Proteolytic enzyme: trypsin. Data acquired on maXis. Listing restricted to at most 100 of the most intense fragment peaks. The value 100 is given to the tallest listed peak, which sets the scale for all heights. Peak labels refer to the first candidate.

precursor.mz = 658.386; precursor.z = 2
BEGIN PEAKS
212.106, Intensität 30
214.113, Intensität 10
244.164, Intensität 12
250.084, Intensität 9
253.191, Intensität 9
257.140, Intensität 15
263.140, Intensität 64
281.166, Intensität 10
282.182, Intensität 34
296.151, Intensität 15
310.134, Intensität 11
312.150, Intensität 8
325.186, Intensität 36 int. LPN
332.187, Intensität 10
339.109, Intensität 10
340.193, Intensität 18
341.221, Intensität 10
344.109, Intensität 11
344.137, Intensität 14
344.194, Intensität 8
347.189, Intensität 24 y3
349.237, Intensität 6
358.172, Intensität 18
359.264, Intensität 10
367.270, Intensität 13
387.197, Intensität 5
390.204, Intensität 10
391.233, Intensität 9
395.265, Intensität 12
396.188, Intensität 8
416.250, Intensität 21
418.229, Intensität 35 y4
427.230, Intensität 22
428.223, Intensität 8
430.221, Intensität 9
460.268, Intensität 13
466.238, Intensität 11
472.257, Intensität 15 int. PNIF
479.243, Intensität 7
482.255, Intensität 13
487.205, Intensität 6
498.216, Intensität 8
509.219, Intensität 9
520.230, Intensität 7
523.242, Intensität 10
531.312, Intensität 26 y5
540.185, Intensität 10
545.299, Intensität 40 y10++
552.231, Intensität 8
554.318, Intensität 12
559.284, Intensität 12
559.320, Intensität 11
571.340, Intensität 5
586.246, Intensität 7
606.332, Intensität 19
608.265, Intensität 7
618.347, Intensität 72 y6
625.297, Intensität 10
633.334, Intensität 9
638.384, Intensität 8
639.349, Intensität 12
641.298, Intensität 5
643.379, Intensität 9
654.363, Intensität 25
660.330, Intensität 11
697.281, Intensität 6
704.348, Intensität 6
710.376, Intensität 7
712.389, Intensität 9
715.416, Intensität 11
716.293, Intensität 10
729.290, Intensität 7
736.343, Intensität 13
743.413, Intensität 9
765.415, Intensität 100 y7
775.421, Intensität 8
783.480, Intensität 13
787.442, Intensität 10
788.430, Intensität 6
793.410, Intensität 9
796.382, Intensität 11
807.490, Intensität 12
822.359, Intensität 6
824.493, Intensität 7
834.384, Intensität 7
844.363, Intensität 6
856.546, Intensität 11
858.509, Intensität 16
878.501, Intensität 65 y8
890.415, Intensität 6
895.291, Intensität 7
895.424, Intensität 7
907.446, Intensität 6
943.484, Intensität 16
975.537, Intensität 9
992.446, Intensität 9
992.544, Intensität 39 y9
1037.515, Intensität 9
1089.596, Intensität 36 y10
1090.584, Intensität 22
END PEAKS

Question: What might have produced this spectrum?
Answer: LLPNIFSLAAEK (99%)

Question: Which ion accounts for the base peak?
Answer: Assignment for m/z 765.415: y7, i.e. the last 7 residues (FSLAAEK), charge 1+.

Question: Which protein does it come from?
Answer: Zinc finger CCCH domain-containing protein 64 (At5g56900, Q84WU9), residues 485 to 496 (shared; other genes: 4).

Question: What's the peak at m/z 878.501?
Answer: The ion y8 gives the peak at m/z 878.501; it corresponds to the last 8 residues (IFSLAAEK), charge 1+.